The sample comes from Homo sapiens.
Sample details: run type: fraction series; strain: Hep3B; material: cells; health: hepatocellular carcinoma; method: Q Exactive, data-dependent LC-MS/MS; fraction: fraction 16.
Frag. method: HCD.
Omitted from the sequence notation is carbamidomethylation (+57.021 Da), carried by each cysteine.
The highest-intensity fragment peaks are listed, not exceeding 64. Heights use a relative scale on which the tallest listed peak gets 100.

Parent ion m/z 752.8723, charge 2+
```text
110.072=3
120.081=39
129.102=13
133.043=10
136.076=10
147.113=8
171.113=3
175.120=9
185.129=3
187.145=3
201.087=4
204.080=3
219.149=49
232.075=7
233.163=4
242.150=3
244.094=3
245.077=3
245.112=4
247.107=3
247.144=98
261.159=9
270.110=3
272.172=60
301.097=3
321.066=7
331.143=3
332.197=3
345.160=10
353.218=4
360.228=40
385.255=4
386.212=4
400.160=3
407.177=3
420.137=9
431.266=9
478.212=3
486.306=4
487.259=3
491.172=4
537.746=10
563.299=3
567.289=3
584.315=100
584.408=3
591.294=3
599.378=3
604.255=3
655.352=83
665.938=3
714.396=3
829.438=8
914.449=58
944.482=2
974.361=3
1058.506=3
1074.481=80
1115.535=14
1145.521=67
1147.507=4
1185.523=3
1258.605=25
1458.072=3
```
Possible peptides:
1. VFLACCVAPTNPR [0.99]
Formula: C65H105N19O18S2
Calculated monoisotopic mass: 1503.7326 Da
Precursor mass error: -1.7 ppm
Bond coverage: 10 of 12
Protein: DNA replication licensing factor MCM6 (MCM6, Q14566)
Order taken from the database: V1-F2, C6-V7
Matched peaks:
120.081	Imm-F
133.043	Imm-C(cam)
171.113	internal VA
175.120	y1
185.129	internal LA
204.080	internal AC-CO
219.149	a2
232.075	internal AC
233.163	internal FL-CO
247.144	b2
261.159	internal FL
272.172	y2
321.066	internal CC
331.143	internal CVA
332.197	internal FLA
345.160	internal LAC
360.228	b3
386.212	y3
420.137	internal CCV
431.266	b4
487.259	y4
491.172	internal ACCV
537.746	y9^2
563.299	a5
567.289	y5-NH3
584.315	y5
591.294	b5
655.352	y6
914.449	y8
1074.481	y9
1145.521	y10
1258.605	y11